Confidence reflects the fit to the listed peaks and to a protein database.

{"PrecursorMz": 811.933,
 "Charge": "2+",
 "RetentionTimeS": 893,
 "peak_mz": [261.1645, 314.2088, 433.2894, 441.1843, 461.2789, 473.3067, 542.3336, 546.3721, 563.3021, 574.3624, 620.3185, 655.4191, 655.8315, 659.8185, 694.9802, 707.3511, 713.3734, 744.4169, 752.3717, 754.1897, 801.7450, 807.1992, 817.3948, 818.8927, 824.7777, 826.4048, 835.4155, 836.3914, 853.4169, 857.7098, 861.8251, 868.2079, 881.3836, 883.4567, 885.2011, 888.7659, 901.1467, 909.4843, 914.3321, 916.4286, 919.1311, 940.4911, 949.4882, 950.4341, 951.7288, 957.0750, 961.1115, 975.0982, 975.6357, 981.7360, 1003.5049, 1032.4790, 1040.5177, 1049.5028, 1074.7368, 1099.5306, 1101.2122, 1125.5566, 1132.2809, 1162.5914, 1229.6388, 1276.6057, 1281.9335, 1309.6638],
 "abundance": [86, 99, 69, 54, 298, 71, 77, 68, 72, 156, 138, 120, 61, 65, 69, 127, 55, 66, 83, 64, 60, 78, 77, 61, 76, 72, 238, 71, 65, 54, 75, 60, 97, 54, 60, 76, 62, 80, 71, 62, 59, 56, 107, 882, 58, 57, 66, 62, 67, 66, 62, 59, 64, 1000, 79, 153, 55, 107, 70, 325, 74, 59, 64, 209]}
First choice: TVIFIVDQSGSMLGR (99%)
PTMs: none | Calculated mass: 1621.8498 Da | Share of listed intensity explained: 52% | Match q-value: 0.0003 | Precursor neutral mass: 1621.851 Da
Ions assigned: {"563.3021": "y5", "620.3185": "y6", "707.3511": "y7", "835.4155": "y8", "950.4341": "y9", "1049.5028": "y10", "1162.5914": "y11", "1309.6638": "y12", "314.2088": "b3", "461.2789": "b4", "574.3624": "b5", "817.3948": "y8-H2O", "1032.4790": "y10-NH3", "655.4191": "b6-H2O"}

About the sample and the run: Enzymatic digestion was performed using trypsin.